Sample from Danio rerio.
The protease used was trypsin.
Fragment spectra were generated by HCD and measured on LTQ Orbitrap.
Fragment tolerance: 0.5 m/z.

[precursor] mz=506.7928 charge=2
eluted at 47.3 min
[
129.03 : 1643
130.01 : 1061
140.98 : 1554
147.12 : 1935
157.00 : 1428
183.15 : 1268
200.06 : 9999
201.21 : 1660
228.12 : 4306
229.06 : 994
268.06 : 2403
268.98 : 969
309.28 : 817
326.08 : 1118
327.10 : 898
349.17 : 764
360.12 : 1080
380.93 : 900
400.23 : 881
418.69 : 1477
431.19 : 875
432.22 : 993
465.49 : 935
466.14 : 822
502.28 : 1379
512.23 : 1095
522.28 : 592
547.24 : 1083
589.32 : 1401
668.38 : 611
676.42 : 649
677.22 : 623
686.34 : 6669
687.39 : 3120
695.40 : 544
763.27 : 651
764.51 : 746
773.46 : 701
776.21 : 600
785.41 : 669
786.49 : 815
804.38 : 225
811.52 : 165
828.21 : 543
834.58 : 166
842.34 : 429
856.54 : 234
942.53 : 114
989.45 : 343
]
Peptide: NLVPSAAGGVK (99%)
Intensity explained: 53% | Backbone bonds with an ion: 7 of 10 | Organism: Danio rerio | Measured neutral mass: 1011.571 Da
Interpreted peaks: 129.03 y1-H2O; 147.12 y1; 200.06 a2; 228.12 b2; 309.28 b3-H2O; 360.12 y4; 431.19 y5; 502.28 y6; 589.32 y7; 668.38 y8-H2O; 686.34 y8; 687.39 y8 13C; 785.41 y9